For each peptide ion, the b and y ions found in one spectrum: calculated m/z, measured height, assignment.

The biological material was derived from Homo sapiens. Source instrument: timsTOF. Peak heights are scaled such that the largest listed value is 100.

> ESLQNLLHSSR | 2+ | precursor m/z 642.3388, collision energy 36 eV
217.082 47 b2
349.183 49 y3
458.225 74 b4
486.242 100 y4
599.326 66 y5
685.352 79 b6
712.410 56 y6
826.453 52 y7
935.495 16 b8
954.512 68 y8
1022.527 43 b9

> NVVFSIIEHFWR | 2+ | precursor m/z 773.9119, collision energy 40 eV
361.198 34 y2
508.267 100 y3
645.326 75 y4
1000.536 44 y7
1087.568 64 y8
1234.637 14 y9
1333.705 32 y10

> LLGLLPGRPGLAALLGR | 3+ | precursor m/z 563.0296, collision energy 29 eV
284.197 69 b3
397.281 48 b4
434.274 69 y9²⁺
529.346 37 y5
589.362 64 y12²⁺
645.904 95 y13²⁺
730.957 100 y15²⁺
787.499 84 y16²⁺

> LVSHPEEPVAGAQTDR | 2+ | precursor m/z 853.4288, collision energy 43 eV
437.251 59 b4
519.252 77 y4
792.389 25 b7
914.469 100 y9
1059.547 82 b10
1172.554 52 y11
1269.607 37 y12

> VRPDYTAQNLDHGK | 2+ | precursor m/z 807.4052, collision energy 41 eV
256.177 92 b2
341.193 100 y3
456.220 50 y4
468.257 40 b4
683.347 42 y6
931.463 45 b8
1146.554 76 y10

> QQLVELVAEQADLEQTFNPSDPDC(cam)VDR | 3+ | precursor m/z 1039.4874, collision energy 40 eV
389.214 51 y3
469.277 41 b4
530.722 100 y9²⁺
549.245 49 y4
587.743 55 y10²⁺
598.320 26 b5
711.404 46 b6
711.801 6 y12²⁺
761.325 59 y6
775.831 51 y13²⁺
810.472 67 b7
840.352 36 y14²⁺
876.352 70 y7
881.509 32 b8
896.894 45 y15²⁺
963.384 34 y8
1010.552 27 b9
1053.955 64 y18²⁺
1060.436 47 y9
1118.477 43 y19²⁺
1153.995 61 y20²⁺
1174.479 14 y10
1209.647 55 b11
1321.548 50 y11

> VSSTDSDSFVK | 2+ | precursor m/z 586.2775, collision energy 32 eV
480.282 100 y4
682.341 65 y6
797.368 54 y7
898.415 7 y8
926.374 32 b9
985.447 52 y9
1072.479 48 y10

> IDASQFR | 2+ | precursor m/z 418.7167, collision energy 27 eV
322.187 98 y2
450.246 31 y3
537.278 71 y4
608.315 100 y5
723.342 78 y6

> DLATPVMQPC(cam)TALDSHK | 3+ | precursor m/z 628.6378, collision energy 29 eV
300.155 49 b3
371.204 27 y3
514.745 27 y9²⁺
578.774 100 y10²⁺
597.324 11 b6
599.315 43 y5
670.352 26 y6
742.355 22 y13²⁺
771.400 26 y7
792.879 33 y14²⁺
828.398 18 y15²⁺
869.400 35 b16²⁺
931.430 71 y8
1028.483 44 y9
1156.542 4 y10